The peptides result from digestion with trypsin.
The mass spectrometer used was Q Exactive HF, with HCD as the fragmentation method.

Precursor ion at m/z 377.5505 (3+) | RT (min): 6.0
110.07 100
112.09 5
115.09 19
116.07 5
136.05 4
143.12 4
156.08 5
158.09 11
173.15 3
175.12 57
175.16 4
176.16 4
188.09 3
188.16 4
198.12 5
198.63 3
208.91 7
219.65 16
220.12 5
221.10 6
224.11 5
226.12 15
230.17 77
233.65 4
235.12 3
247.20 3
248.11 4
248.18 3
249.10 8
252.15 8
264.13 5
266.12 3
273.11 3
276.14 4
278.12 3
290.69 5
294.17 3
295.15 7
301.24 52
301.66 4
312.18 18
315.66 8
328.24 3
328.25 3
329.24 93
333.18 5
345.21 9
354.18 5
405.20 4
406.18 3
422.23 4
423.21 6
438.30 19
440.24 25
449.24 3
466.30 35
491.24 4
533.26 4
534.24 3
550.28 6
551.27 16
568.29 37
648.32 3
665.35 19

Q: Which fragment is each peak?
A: 175.12 y1+ | 312.18 y2+ | 440.24 y3+ | 568.29 y4+ | 665.35 y5+ | 333.18 y5++ | 329.24 b1+ | 466.30 b2+ | 233.65 b2++ | 158.09 y1-NH3+ | 294.17 y2-H2O+ | 295.15 y2-NH3+ | 422.23 y3-H2O+ | 423.21 y3-NH3+ | 550.28 y4-H2O+ | 551.27 y4-NH3+ | 276.14 y4-NH3++ | 648.32 y5-NH3+ | 301.24 a1+ | 438.30 a2+ | 198.12 internal PQ-CO | 226.12 internal PQ | 235.12 internal HP | 266.12 internal QH | 354.18 internal PQQ | 491.24 internal HPQQ | 110.07 immonium H | 112.09 immonium R-NH3 | 230.17 whole tag

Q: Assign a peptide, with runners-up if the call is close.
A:
1) [+229.1629]-VHPQQHR, probability 99%

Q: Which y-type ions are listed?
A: y1, y2, y3, y4 and y5.

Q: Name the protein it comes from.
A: Isoform 4 of E3 ubiquitin-protein ligase NEDD4 (NEDD4, P46934-4), residues 80 to 86.

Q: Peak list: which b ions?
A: b1 and b2.

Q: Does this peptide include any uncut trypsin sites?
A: No missed cleavages.